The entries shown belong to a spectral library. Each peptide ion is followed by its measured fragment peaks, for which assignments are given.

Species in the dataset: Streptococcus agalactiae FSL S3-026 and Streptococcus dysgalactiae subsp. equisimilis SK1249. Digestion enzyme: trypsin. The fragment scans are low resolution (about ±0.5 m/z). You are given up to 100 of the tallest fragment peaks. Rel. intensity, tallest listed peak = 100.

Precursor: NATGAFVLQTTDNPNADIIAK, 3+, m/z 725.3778
(331.21, 4) "y3",
(415.24, 2) "b5",
(421.45, 14) "y8(2+)",
(478.50, 5),
(487.31, 3),
(488.28, 7),
(502.69, 2),
(536.08, 4),
(543.91, 6),
(545.18, 2),
(559.28, 4) "y5",
(586.45, 5),
(602.17, 3),
(610.56, 3),
(628.59, 3),
(630.46, 2) "y6",
(637.04, 11) "y12(2+)",
(638.17, 3),
(643.32, 3),
(644.40, 7),
(645.36, 3),
(655.80, 2),
(658.62, 7),
(661.34, 9) "b7",
(662.48, 4) "b7 13C",
(667.60, 7),
(668.57, 2),
(669.68, 4),
(670.70, 2),
(680.23, 3),
(685.74, 3),
(686.88, 2),
(689.07, 2),
(691.31, 3),
(692.19, 4),
(693.02, 4),
(693.96, 3),
(695.16, 3),
(696.10, 3),
(698.11, 3),
(699.15, 3),
(700.68, 11) "y13(2+)",
(701.61, 9),
(702.37, 3),
(703.12, 6),
(704.07, 6),
(704.89, 7),
(705.53, 3),
(706.26, 6),
(707.26, 9) "b14-H2O(2+) or b14-NH3(2+)",
(708.09, 18),
(708.85, 9),
(709.63, 11),
(710.61, 8),
(711.78, 6),
(712.65, 6),
(713.95, 100),
(715.06, 17),
(716.10, 22) "b14(2+)",
(717.01, 6),
(748.73, 3),
(749.68, 2),
(757.66, 24) "y14(2+)",
(758.51, 6),
(774.44, 4) "b8",
(800.29, 2),
(807.16, 7),
(808.24, 4),
(841.49, 13) "y8",
(842.62, 6) "y8 13C",
(880.76, 6),
(884.46, 3),
(902.50, 4) "b9",
(903.60, 3),
(913.68, 3),
(922.75, 6),
(923.67, 3),
(935.86, 3),
(936.66, 3),
(941.67, 4),
(942.57, 4),
(944.80, 8) "y18(2+)",
(945.74, 3),
(955.67, 7),
(956.54, 2),
(970.28, 4),
(979.20, 9) "b19(2+)",
(980.18, 3),
(985.94, 4),
(986.72, 8),
(995.27, 16) "y19(2+)",
(996.08, 5),
(996.88, 2),
(1003.73, 3),
(1004.65, 2),
(1005.85, 6),
(1014.84, 7),
(1015.80, 3),
(1070.57, 4) "y10",
(1333.70, 3) "b13"
Conf.: confident, 99%

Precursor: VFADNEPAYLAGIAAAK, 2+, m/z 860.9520
(360.22, 10) "y4",
(361.31, 2) "y4 13C",
(412.26, 2),
(430.18, 2),
(433.33, 4) "b4",
(434.30, 3),
(473.25, 3),
(530.35, 20) "y6",
(531.35, 5) "y6 13C",
(547.28, 4) "b5",
(558.34, 3),
(575.37, 2),
(587.33, 2),
(601.43, 14) "y7",
(602.45, 4) "y7 13C",
(614.29, 2),
(631.34, 5),
(641.33, 7),
(642.30, 3),
(648.32, 2) "a6",
(652.47, 6),
(658.32, 6) "b6-H2O",
(659.32, 30) "b6-NH3",
(660.37, 10) "b6-NH3 13C",
(676.34, 31) "b6",
(677.38, 10) "b6 13C",
(702.69, 3),
(714.49, 14) "y8",
(715.50, 5) "y8 13C",
(716.53, 2),
(729.59, 3),
(738.17, 23) "y15(2+)",
(739.07, 5),
(746.56, 2),
(803.85, 2),
(811.36, 3),
(812.15, 3),
(816.92, 2),
(818.17, 2),
(819.32, 2),
(827.63, 3),
(828.64, 5),
(829.68, 2),
(830.72, 2),
(832.69, 2),
(834.06, 2),
(836.53, 3),
(837.59, 3),
(838.72, 3),
(839.70, 3),
(840.61, 3),
(841.51, 3),
(842.65, 5),
(843.52, 7),
(844.49, 11) "b8",
(845.53, 28),
(846.51, 4),
(847.74, 7),
(848.59, 3),
(849.63, 3),
(850.54, 3),
(851.50, 2),
(877.59, 7) "y9",
(878.62, 4) "y9 13C",
(948.68, 3) "y10",
(986.43, 4),
(990.54, 4) "b9-NH3",
(991.53, 3) "b9-NH3 13C",
(1007.49, 5) "b9",
(1008.63, 3) "b9 13C",
(1030.63, 2),
(1045.66, 100) "y11",
(1046.64, 66) "y11 13C",
(1047.66, 19),
(1048.70, 3),
(1103.54, 3) "b10-NH3",
(1120.57, 6) "b10",
(1121.58, 4) "b10 13C",
(1174.72, 13) "y12",
(1175.68, 8) "y12 13C",
(1176.68, 3),
(1191.59, 6) "b11",
(1192.60, 5) "b11 13C",
(1279.68, 2),
(1288.74, 8) "y13",
(1289.74, 5) "y13 13C",
(1344.70, 3) "b13-NH3",
(1361.73, 9) "b13",
(1362.74, 5) "b13 13C",
(1363.68, 2),
(1403.74, 5) "y14",
(1404.83, 4),
(1405.81, 2),
(1432.86, 3) "b14",
(1433.88, 2) "b14 13C",
(1474.82, 4) "y15",
(1475.78, 3),
(1503.84, 2) "b15",
(1504.84, 2) "b15 13C",
(1574.93, 2) "b16"
Conf.: confident, 99%

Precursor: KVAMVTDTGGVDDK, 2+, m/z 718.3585
(262.10, 20) "y2",
(377.11, 10) "y3",
(390.21, 79),
(391.19, 15),
(430.28, 13) "b4",
(490.41, 8),
(501.45, 9),
(529.35, 34) "b5",
(530.33, 11) "b5 13C",
(572.39, 7) "y6-H2O",
(590.19, 15) "y6",
(603.43, 7),
(630.42, 13) "b6",
(636.22, 9),
(637.55, 10),
(645.49, 10) "b13(2+) or y13-H2O(2+)",
(646.53, 7),
(650.61, 9),
(653.33, 7),
(654.22, 8),
(655.19, 7),
(659.48, 9),
(660.61, 12),
(663.02, 19),
(663.94, 7),
(665.03, 7),
(666.37, 11),
(667.60, 10),
(668.83, 12),
(669.75, 13),
(670.57, 13),
(673.50, 9),
(674.33, 13) "y7-NH3",
(675.18, 22),
(676.16, 18),
(677.22, 11),
(678.54, 18),
(679.48, 11),
(680.69, 15),
(681.58, 17),
(682.53, 15),
(684.61, 20),
(685.81, 26),
(687.02, 18),
(687.96, 16),
(688.78, 13),
(690.18, 25),
(691.38, 100) "y7",
(692.33, 41) "y7 13C",
(693.50, 20),
(694.43, 18),
(695.66, 22),
(696.60, 48),
(697.35, 26),
(698.10, 27),
(699.26, 47),
(700.46, 67),
(701.42, 35),
(702.12, 63),
(703.01, 35),
(704.02, 31),
(704.87, 27),
(705.81, 46),
(706.91, 43),
(708.14, 69),
(709.16, 95) "precursor-H2O(2+)",
(710.03, 36),
(745.42, 56) "b7",
(746.43, 19) "b7 13C",
(747.42, 10),
(802.94, 8),
(806.36, 23) "y8",
(807.40, 8) "y8 13C",
(841.76, 9),
(846.43, 12) "b8",
(847.53, 8),
(875.08, 8),
(907.43, 73) "y9",
(908.41, 33) "y9 13C",
(909.54, 10),
(947.58, 10),
(1006.50, 37) "y10",
(1007.49, 23) "y10 13C",
(1008.58, 10),
(1059.67, 16) "b11",
(1060.62, 7) "b11 13C",
(1137.56, 19) "y11",
(1138.51, 10) "y11 13C",
(1174.56, 53) "b12",
(1175.61, 31) "b12 13C",
(1176.76, 16),
(1177.77, 7),
(1208.59, 63) "y12",
(1209.59, 34) "y12 13C",
(1210.68, 19),
(1289.69, 17) "b13",
(1290.64, 12),
(1307.65, 34) "y13",
(1308.63, 19) "y13 13C",
(1309.75, 12)
Conf.: confident, 99%